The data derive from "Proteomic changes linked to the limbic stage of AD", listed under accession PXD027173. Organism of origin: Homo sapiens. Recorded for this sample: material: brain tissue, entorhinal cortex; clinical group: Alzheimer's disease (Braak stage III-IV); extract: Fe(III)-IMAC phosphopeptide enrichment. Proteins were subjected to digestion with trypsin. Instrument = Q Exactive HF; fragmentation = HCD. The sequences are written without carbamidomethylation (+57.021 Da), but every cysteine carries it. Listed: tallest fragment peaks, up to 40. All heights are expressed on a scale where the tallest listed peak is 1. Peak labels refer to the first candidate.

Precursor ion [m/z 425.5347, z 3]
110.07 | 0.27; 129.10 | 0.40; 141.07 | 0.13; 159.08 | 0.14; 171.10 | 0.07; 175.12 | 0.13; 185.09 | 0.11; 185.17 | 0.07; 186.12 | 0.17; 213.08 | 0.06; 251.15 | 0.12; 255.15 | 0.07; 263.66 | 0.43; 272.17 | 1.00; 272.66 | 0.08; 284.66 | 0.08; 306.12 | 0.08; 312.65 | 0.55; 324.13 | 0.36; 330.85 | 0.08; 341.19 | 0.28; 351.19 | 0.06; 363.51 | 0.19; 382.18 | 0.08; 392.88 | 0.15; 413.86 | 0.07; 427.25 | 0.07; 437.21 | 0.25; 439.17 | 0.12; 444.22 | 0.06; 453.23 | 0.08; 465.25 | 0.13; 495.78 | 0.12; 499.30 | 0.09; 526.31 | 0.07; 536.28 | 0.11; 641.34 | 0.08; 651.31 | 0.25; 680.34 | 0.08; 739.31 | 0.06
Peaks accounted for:
m/z 175.12: y1 +R
m/z 272.17: y2 +P
m/z 439.17: y3 +S(ph)
m/z 312.65: y5^2 +GK
m/z 739.31: y6 +D
m/z 363.51: y9^3 +HLV
m/z 324.13: b3 +GEH
m/z 437.21: b4 +L
m/z 536.28: b5 +V
m/z 651.31: b6 +D
m/z 255.15: y2-NH3
m/z 341.19: y3-H3PO4
m/z 171.10: y3-H3PO4^2
m/z 526.31: y5-H3PO4
m/z 263.66: y5-H3PO4^2
m/z 641.34: y6-H3PO4
m/z 427.25: y8-H3PO4^2
m/z 495.78: y9-H3PO4^2
m/z 306.12: b3-H2O
m/z 453.23: b9-H3PO4^2
m/z 159.08: a2
m/z 392.88: prec-H3PO4^3
m/z 186.12: internal-GK
m/z 251.15: internal-HL
m/z 465.25: internal-HLVD
m/z 110.07: imm. H
Putative IDs:
#1 GEHLVDGKS(ph)PR | 0.99
Modified residues: phosphorylation on S9
Molecular formula: C50H84N17O20P
Monoisotopic mass: 1273.5816 Da
Mass error: +0.5 ppm
Matched intensity: 79%
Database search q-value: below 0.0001
From protein: Ras-specific guanine nucleotide-releasing factor 2 (RASGRF2, O14827)
Taxon: Homo sapiens
Order not shown by the fragments: G1-E2, G7-K8